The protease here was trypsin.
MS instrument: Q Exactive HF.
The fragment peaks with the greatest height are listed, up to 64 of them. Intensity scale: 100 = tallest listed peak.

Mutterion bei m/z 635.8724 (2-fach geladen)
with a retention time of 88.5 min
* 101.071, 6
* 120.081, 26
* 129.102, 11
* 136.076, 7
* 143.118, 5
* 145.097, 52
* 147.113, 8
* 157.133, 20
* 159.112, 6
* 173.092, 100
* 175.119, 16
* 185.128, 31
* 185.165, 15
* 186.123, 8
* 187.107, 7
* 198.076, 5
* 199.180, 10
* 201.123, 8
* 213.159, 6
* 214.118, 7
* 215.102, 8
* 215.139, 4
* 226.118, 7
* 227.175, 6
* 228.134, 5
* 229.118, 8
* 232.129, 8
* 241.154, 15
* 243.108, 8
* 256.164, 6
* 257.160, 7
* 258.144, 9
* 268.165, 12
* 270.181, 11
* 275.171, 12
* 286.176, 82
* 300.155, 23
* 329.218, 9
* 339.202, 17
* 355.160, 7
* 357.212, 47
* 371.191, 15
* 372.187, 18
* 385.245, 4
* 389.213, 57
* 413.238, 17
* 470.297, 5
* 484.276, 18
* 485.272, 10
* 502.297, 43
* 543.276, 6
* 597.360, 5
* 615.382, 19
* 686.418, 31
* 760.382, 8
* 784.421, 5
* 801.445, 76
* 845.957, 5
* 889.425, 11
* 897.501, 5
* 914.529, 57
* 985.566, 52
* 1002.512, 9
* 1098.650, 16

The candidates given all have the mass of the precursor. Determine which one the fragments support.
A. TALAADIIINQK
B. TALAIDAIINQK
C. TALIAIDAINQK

Choice B (TALAIDAIINQK). How many b and y ions does each candidate match? 12 for A, 14 for B and 10 for C.

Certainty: very high
Fragment ions: immonium Q 101.071; y1-H2O 129.102; a2 145.097; y1 147.113; internal AL-CO 157.133; b2 173.092; internal AL 185.128; internal II-CO 199.180; internal ID-CO 201.123; internal II 227.175; internal IN 228.134; internal ID 229.118; internal NQ 243.108; internal ALA 256.164; y2-H2O 257.160; y2-NH3 258.144; b3-H2O 268.165; y2 275.171; b3 286.176; internal AID 300.155; a4 329.218; b4-H2O 339.202; b4 357.212; internal AIDA 371.191; y3-NH3 372.187; y3 389.213; internal LAID 413.238; b5 470.297; y4-NH3 485.272; y4 502.297; y5 615.382; y6 686.418; y7-NH3 784.421; y7 801.445; y8-NH3 897.501; y8 914.529; y9 985.566; y10 1098.650